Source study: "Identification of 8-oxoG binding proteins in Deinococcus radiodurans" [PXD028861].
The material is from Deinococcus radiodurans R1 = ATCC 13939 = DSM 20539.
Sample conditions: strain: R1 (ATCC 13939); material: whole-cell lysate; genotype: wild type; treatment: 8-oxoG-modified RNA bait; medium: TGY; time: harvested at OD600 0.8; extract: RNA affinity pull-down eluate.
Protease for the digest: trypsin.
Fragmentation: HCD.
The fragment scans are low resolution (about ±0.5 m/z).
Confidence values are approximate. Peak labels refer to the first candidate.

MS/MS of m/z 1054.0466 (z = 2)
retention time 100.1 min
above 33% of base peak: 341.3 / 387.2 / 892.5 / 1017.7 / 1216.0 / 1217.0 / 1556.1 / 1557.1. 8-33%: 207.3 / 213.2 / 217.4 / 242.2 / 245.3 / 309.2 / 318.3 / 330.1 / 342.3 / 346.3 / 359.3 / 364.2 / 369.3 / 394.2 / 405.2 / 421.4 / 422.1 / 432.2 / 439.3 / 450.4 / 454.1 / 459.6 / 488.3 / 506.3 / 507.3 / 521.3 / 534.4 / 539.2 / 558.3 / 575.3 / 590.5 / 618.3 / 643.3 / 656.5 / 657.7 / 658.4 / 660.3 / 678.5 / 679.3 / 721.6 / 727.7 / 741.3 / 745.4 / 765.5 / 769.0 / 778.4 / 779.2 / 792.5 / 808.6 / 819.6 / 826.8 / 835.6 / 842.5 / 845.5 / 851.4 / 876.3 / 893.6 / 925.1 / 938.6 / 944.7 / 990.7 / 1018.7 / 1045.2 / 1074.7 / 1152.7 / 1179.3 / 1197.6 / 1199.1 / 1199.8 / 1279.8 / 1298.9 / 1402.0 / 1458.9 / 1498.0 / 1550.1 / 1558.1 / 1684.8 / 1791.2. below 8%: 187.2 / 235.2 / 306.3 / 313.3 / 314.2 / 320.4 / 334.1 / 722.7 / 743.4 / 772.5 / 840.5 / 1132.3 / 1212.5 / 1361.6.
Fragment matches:
b3 318.3
y3-H2O 341.3
y3 359.3
b4-H2O 387.2
b4 405.2
b5-H2O 534.4
y5 558.3
a7 678.5
y6 721.6
y6 M+1 722.7
b8-H2O 745.4
y7 792.5
b9 892.5
b9 M+1 893.6
y9 1017.7
y9 M+1 1018.7
parent-H2O^2+ 1045.2
y11 1216.0
y11 M+1 1217.0
y13 1402.0
y14 1458.9
b15 1550.1
y15 1556.1
y15 M+1 1557.1
Suggested sequence: LGFSFPGGEPTPQAYQAVLK, 99%
Modifications: none; Chemical formula: C99H147N23O28; Cleavages seen: 11 of 19; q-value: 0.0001; Protein match: Ribonuclease R (rnr, Q9RXG0); Taxon: Deinococcus radiodurans